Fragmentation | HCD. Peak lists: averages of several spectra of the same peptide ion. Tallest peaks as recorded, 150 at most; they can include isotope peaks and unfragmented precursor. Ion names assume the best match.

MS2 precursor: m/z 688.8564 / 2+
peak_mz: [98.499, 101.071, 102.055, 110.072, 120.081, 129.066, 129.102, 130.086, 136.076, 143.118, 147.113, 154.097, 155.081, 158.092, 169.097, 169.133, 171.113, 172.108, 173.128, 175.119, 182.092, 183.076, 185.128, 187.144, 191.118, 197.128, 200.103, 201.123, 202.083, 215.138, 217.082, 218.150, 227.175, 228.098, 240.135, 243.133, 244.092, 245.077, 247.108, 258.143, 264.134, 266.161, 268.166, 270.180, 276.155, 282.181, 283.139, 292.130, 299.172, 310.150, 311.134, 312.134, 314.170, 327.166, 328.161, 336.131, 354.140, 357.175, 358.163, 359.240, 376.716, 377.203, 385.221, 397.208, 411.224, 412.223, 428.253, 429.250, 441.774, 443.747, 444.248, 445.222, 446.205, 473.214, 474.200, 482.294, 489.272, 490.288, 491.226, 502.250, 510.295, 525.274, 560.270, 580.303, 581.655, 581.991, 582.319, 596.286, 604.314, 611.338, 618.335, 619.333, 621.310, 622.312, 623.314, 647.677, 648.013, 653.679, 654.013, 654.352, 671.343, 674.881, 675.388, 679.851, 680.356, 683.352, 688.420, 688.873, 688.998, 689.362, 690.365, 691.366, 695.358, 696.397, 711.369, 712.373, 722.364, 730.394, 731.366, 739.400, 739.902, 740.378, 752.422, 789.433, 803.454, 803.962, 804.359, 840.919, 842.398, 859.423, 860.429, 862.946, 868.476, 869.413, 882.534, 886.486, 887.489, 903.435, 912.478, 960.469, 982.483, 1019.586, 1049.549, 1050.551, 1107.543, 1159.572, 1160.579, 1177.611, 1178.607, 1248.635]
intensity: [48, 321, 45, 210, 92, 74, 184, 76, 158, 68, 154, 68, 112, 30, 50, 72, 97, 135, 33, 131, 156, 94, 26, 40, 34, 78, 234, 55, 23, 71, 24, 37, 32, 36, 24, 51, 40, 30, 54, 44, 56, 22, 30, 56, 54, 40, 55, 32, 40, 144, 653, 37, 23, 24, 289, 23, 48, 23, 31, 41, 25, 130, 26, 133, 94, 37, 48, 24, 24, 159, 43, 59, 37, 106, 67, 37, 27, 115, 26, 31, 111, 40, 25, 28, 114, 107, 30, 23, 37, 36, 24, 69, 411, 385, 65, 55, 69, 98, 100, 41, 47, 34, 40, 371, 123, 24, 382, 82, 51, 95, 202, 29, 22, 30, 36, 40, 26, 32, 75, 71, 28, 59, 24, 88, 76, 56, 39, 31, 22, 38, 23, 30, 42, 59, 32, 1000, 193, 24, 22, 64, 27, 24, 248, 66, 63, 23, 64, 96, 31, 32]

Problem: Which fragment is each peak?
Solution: 147.113 (y1 +K); 276.155 (y2 +E); 377.203 (y3 +T); 490.288 (y4 +I); 619.333 (y5 +E); 789.433 (y7 +VA); 886.486 (y8 +P); 443.747 (y8^2); 1049.549 (y9 +Y); 525.274 (y9^2); 1177.611 (y10 +Q); 1248.635 (y11 +A); 200.103 (b2 +QA); 328.161 (b3 +Q); 491.226 (b4 +Y); 129.102 (y1-H2O); 130.086 (y1-NH3); 258.143 (y2-H2O); 868.476 (y8-H2O); 1160.579 (y10-NH3); 580.303 (y10-H2O^2); 182.092 (b2-H2O); 183.076 (b2-NH3); 310.150 (b3-H2O); 311.134 (b3-NH3); 473.214 (b4-H2O); 474.200 (b4-NH3); 740.378 (b7-H2O); 869.413 (b8-H2O); 101.071 (a1); 172.108 (a2); 679.851 (p-H2O^2); 143.118 (internal-VA-CO); 169.133 (internal-PV-CO); 171.113 (internal-VA); 187.144 (internal-IT-CO); 197.128 (internal-PV); 215.138 (internal-IT); 243.133 (internal-EI); 264.134 (internal-QY-CO); 268.166 (internal-PVA); 292.130 (internal-QY); 314.170 (internal-AEI); 397.208 (internal-PVAE); 510.295 (internal-PVAEI); 611.338 (internal-PVAEIT); 102.055 (imm(E)); 136.076 (imm(Y)); 312.134 (b3-NH3 13C); 444.248 (y8^2 13C); 680.356 (p-H2O^2 13C); 887.489 (y8 13C); 1050.551 (y9 13C); 1178.607 (y10 13C)

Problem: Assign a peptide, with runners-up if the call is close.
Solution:
1. QAQYPVAEITEK (0.99)

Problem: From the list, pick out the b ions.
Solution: b2, b3 and b4.

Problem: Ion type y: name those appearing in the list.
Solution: y1, y2, y3, y4, y5, y7, y8, y9, y10 and y11.

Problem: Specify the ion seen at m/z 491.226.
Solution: The m/z 491.226 peak is b4, meaning the first 4 residues (QAQY), charge 1+.